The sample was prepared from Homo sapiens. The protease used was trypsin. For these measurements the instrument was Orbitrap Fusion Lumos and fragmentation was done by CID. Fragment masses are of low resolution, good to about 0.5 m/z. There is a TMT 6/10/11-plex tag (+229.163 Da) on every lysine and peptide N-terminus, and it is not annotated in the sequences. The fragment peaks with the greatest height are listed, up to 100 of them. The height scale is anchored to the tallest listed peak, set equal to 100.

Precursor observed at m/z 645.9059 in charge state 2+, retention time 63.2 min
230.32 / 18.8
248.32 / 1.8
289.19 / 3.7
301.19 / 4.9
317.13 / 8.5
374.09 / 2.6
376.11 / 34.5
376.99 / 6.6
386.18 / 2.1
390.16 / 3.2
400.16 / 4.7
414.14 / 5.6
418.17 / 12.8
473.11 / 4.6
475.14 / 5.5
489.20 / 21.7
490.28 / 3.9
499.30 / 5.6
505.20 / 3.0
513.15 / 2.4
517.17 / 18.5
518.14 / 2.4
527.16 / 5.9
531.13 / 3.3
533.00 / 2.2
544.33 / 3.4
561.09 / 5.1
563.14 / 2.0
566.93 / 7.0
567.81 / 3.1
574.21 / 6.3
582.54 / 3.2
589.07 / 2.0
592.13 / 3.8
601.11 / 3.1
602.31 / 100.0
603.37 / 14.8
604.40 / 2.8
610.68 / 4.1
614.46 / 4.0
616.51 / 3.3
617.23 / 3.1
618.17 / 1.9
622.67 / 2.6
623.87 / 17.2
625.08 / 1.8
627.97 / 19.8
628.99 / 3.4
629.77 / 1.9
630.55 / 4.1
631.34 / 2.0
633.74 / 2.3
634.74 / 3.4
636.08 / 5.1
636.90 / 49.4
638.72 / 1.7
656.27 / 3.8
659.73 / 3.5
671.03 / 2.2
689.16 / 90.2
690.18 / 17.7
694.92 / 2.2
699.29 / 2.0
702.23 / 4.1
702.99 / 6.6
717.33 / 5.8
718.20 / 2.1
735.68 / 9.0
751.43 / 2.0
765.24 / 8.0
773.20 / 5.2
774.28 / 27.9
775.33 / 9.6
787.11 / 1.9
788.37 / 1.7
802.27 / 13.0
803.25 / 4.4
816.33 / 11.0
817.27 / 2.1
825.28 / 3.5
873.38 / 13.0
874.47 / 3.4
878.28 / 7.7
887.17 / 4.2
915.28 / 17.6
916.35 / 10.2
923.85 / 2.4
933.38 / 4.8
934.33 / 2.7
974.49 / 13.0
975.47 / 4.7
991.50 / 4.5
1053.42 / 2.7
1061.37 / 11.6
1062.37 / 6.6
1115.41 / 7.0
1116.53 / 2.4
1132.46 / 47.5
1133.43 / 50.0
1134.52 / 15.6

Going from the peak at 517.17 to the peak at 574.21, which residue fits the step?
The separation is 57.04, consistent with glycine (G) at residue mass 57.02.

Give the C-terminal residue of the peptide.
K, lysine.

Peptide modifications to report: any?
No, nothing to report.

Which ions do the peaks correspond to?
y3 = 602.31; b5 = 689.16; precursor-H2O^2 = 636.90; y1 = 376.11; y5 = 774.28; y2 or a3 = 489.20; b3 = 517.17; b5+i = 690.18; b7 = 915.28; y3+i = 603.37; y6 = 873.38; y7 = 974.49; b6 = 802.27; b2 = 418.17; b7+i = 916.35; y5+i = 775.33; b1 = 317.13; y1+i = 376.99; b4 = 574.21; y4 = 717.33; y7+i = 975.47; b2-H2O = 400.16; b6+i = 803.25; y6+i = 874.47; a2 = 390.16; b3+i = 518.14; y4+i = 718.20; y4-H2O = 699.29

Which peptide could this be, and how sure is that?
- STVGDLLK | 0.99

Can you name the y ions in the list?
y1, y3, y4, y5, y6 and y7.

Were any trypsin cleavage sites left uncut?
No, none.